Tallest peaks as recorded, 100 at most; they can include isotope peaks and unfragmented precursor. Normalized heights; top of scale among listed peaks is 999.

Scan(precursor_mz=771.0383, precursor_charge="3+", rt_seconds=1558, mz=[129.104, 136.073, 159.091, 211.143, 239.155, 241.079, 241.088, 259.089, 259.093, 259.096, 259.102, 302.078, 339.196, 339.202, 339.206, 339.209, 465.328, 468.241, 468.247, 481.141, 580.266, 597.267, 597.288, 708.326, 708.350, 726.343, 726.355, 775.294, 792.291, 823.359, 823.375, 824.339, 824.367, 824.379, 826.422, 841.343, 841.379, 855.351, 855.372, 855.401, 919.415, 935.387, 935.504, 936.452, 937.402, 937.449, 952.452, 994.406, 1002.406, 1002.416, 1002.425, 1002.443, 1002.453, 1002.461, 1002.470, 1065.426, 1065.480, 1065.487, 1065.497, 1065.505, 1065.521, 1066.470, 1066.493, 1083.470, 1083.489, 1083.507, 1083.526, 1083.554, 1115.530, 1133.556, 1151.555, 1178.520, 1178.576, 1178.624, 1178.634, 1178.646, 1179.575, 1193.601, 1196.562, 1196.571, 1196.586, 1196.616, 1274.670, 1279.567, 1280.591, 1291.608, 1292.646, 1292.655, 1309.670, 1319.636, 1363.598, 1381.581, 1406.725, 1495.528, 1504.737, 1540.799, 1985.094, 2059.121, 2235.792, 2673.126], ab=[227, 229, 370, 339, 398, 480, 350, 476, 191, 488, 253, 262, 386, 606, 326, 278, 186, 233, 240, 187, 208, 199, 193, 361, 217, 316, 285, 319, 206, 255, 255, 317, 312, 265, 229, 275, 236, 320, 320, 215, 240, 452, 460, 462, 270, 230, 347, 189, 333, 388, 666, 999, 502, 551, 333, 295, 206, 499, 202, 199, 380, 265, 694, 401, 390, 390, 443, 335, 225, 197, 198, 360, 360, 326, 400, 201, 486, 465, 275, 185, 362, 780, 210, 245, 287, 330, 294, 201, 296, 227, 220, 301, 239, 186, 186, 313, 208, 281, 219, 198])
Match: QPKNEEDIEIIPIQEEEEE
Confidence: 0.99
Modifications: none; Elemental formula: C98H155N23O41; Matched intensity: 26%; Precursor neutral mass: 2310.093 Da; Order taken from the database: Q1-N4, I8-E9, Q14-E19
Fragment annotation: 259.093 (y2-H2O); 339.202 (internal PIQ); 468.247 (b4); 580.266 (b5-NH3); 597.288 (b5); 708.326 (b6-H2O); 726.343 (b6); 792.291 (y6); 823.359 (b7-H2O); 824.339 (b7-NH3); 841.379 (b7); 936.452 (b8-H2O); 937.449 (b8-H2O isotope); 1002.425 (y8); 1065.487 (b9-H2O); 1066.470 (b9-NH3); 1083.489 (b9); 1083.507 (y18-NH3^2); 1115.530 (y9); 1178.576 (b10-H2O); 1179.575 (b10-NH3); 1196.586 (b10); 1292.646 (b11-NH3); 1309.670 (b11); 1406.725 (b12)

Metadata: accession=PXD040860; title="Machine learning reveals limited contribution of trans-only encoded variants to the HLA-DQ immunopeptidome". The sample was obtained from Homo sapiens. Recorded for this sample: run type: fraction series; strain: IHW09075; material: HLA-homozygous B lymphoblastoid cells; medium: RPMI with 15% fetal bovine serum and sodium pyruvate; extract: HLA-DQ-bound peptides (SPVL3 antibody affinity eluate); fraction: RP-HPLC fraction 22. Undigested sample; no protease applied. MS instrument: TripleTOF 5600.